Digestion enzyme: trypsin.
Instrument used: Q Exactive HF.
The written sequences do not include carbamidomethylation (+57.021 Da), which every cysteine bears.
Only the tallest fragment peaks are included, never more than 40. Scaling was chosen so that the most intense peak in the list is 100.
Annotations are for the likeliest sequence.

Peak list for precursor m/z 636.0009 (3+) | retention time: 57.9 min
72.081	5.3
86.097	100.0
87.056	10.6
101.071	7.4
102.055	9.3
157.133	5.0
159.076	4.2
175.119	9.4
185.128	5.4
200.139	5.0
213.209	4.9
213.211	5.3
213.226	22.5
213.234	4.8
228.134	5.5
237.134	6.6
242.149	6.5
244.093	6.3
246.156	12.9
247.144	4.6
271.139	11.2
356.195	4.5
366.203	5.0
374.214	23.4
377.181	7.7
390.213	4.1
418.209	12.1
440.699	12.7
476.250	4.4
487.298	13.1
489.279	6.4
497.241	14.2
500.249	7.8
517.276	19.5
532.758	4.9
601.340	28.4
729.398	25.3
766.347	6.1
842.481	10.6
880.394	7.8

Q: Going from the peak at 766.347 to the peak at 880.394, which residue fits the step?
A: That is a gap of 114.047, so it matches asparagine (N) (residue mass 114.043).

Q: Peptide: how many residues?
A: 18 residues.

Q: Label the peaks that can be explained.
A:
mz,ion
175.119,y1 +R
246.156,y2 +A
374.214,y3 +Q
487.298,y4 +I
601.340,y5 +N
729.398,y6 +Q
842.481,y7 +L
237.134,b2 +VH
766.347,b8
880.394,b9 +N
440.699,b9 2+
497.241,b10 2+ +L
532.758,b11 2+ +A
157.133,internal LA-CO
159.076,internal GT
185.128,internal LA
200.139,internal NL-CO
228.134,internal NL
242.149,internal LQ
244.093,internal EN
356.195,internal LQN
72.081,immonium V
86.097,immonium L/I
87.056,immonium N
101.071,immonium Q
102.055,immonium E

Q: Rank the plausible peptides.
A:
1. VHGGTNAENLALQNIQAR, 99%

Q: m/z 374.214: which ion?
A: What appears at m/z 374.214 is y3, namely the last 3 residues (QAR), charge 1+.